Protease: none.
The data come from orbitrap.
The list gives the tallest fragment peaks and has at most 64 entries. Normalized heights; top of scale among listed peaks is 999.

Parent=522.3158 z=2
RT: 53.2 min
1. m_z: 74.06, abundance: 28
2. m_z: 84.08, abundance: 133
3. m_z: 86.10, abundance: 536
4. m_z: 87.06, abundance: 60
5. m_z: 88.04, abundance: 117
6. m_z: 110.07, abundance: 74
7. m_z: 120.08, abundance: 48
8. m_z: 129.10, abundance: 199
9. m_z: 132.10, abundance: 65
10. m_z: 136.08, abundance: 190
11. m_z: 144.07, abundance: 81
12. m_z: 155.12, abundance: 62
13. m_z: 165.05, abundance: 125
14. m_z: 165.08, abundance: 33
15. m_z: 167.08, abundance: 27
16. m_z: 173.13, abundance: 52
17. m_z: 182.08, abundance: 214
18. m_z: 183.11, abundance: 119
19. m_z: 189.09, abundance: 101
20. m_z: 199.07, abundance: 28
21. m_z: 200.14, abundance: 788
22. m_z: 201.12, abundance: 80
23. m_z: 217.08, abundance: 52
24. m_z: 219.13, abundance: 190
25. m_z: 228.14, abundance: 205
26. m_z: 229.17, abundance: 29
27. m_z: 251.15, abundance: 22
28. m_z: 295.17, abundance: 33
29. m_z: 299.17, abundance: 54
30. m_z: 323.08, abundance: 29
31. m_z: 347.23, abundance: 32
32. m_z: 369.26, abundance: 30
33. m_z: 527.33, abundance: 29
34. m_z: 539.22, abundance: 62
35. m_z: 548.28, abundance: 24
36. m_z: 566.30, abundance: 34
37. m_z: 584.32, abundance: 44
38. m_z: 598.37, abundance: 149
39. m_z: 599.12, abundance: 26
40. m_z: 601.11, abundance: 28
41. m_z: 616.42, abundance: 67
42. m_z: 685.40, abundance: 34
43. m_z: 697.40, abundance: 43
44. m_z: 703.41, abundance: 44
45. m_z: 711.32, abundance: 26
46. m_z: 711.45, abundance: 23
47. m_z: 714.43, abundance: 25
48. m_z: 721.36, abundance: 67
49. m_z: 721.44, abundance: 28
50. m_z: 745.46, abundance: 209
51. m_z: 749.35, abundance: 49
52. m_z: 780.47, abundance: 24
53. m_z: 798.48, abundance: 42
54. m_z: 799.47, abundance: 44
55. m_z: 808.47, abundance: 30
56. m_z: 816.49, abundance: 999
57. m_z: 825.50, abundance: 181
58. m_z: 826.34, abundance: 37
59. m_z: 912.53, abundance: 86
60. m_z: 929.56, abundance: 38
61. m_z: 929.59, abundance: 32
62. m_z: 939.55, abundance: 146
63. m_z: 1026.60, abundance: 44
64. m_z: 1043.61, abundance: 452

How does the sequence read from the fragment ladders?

At charge 2+, a precursor m/z of 522.3158 gives a neutral mass of 1042.617 Da.

y-ion series, C-terminus onward, starting at 19.018 (water plus a proton):
y1 132.10: +113.08 = L/I
y2 219.13: +87.03 = S
y3 347.23: +128.10 = K
y5 616.42: +269.19 = a gap that fits L/I + R (order open)
y6 745.46: +129.04 = E
y7 816.49: +71.03 = A
y8 929.59: +113.10 = L/I
MH+ - last y ion: 114.03 = N

From a start of one proton (1.007), the b ions read from the N-terminal end:
b2 228.14: +227.13 = a gap that fits A + R, or L/I + N, or Q + V (order open)
b3 299.17: +71.03 = A
b5 584.32: +285.15 = a gap that fits E + R, or V + W (order open)
b6 697.40: +113.08 = L/I
b7 825.50: +128.10 = K
b8 912.53: +87.03 = S
Step from the last b ion to MH+ less water: 113.08 = L/I

b 584.32 plus y 616.42 differs from the neutral mass plus two protons by 156.11 = R

The peptide comes out as NLAERIKSL, calculated mass 1042.613 Da. Telling L from I takes more than these masses.

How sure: 0.99
Fragment annotation: [(132.10, "y1"), (219.13, "y2"), (347.23, "y3"), (616.42, "y5"), (745.46, "y6"), (816.49, "y7"), (929.59, "y8"), (228.14, "b2"), (299.17, "b3"), (584.32, "b5"), (697.40, "b6"), (825.50, "b7"), (912.53, "b8"), (201.12, "y2-H2O"), (798.48, "y7-H2O"), (799.47, "y7-NH3"), (808.47, "b7-NH3"), (87.06, "a1"), (200.14, "a2"), (527.33, "int. ERIK"), (84.08, "imm. K-NH3"), (86.10, "imm. L/I")]